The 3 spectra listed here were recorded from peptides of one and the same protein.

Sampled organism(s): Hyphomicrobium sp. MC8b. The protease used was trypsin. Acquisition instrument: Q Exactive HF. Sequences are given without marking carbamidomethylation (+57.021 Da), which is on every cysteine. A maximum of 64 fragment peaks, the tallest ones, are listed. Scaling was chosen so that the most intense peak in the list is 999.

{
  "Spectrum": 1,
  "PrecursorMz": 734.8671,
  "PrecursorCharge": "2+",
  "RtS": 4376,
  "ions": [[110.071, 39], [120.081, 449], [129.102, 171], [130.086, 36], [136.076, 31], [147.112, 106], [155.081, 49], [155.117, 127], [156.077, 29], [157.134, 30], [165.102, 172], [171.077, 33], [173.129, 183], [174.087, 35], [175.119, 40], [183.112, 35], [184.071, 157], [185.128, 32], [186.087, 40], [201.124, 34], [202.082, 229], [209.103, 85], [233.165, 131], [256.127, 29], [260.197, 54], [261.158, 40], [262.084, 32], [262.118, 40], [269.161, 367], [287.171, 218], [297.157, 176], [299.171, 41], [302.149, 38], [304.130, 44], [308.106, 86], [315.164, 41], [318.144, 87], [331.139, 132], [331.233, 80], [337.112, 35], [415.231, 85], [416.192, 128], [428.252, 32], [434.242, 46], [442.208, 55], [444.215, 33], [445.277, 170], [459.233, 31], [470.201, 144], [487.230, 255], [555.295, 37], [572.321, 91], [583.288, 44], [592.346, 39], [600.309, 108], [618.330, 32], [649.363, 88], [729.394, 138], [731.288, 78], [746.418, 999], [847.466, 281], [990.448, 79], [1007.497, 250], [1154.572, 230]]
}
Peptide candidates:
* GGSIFCTPGFNALK	99%
Annotated peaks: Imm-F (120.081), y1-H2O (129.102), y1-NH3 (130.086), y1 (147.112), internal PG (155.081), internal AL-CO (157.134), internal SI-CO (173.129), a3 (174.087), internal SI-H2O (183.112), b3-H2O (184.071), internal AL (185.128), internal NA (186.087), internal SI (201.124), b3 (202.082), internal IF-CO (233.165), internal TPG (256.127), y2 (260.197), internal IF (261.158), internal CT (262.084), internal FN (262.118), a4 (287.171), b4-H2O (297.157), internal NAL (299.171), internal PGF (302.149), internal FC (308.106), b4 (315.164), y3 (331.233), y8-H2O 2+ (415.231), internal PGFN (416.192), y4-NH3 (428.252), y4 (445.277), internal PGFNA (487.230), y5 (592.346), internal PGFNAL (600.309), y6 (649.363), y7-NH3 (729.394), y7 (746.418), y8 (847.466), y9 (1007.497), y10 (1154.572)

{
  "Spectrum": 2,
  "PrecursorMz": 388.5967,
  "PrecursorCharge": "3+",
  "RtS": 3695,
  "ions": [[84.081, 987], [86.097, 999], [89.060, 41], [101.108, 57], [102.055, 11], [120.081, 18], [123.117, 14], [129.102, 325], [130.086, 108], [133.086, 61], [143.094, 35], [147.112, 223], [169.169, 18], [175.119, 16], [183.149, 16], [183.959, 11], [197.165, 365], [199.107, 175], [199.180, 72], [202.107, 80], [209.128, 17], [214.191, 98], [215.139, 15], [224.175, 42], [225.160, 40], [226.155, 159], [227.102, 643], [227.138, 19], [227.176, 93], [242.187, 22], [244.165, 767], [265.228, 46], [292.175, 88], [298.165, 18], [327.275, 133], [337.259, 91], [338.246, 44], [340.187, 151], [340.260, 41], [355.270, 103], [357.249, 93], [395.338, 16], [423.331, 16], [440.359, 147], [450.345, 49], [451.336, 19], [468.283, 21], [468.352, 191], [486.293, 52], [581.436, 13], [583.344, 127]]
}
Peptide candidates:
* KILLLPEIPK	99%
Annotated peaks: Imm-K-NH3 (84.081), Imm-L/I (86.097), a1 (101.108), Imm-E (102.055), y1-H2O (129.102), y1-NH3 (130.086), y1 (147.112), internal PE-CO (199.107), internal IL-CO (199.180), a2 (214.191), b2-H2O (224.175), b2-NH3 (225.160), y2-H2O (226.155), internal PE (227.102), y2-NH3 (227.138), internal IL (227.176), b2 (242.187), y2 (244.165), y5 2+ (292.175), a3 (327.275), b3-H2O (337.259), b3-NH3 (338.246), internal LPE (340.187), internal ILL (340.260), b3 (355.270), y3 (357.249), a4 (440.359), b4-H2O (450.345), y4-H2O (468.283), b4 (468.352), y4 (486.293), b5 (581.436), y5 (583.344)

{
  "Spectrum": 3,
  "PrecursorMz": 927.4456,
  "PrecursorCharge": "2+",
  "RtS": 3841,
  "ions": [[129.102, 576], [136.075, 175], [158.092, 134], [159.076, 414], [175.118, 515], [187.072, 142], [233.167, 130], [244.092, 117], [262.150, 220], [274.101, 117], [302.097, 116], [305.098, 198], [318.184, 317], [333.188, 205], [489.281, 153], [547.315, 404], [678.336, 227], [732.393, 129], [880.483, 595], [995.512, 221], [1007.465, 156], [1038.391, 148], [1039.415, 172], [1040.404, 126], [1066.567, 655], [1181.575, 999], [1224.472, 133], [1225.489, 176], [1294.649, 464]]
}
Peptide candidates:
* TGDQGTIDADGYITITGR	99%
Annotated peaks: Imm-Y (136.075), y1-NH3 (158.092), b2 (159.076), y1 (175.118), internal DA (187.072), internal DQ (244.092), b3 (274.101), internal DAD (302.097), y3 (333.188), y5 (547.315), y8 (880.483), y9 (995.512), y11 (1181.575), y12 (1294.649)

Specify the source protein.
Acyl-CoA synthetase (AMP-forming)/AMP-acid ligase II (SAMN04488557_3637, A0A1I7NUF7, Hyphomicrobium facile).

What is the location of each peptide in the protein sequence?
GGSIFCTPGFNALK (226-239), TGDQGTIDADGYITITGR (386-403), KILLLPEIPK (480-489).

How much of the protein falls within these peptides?
In residues: 42 of 507, or 8%.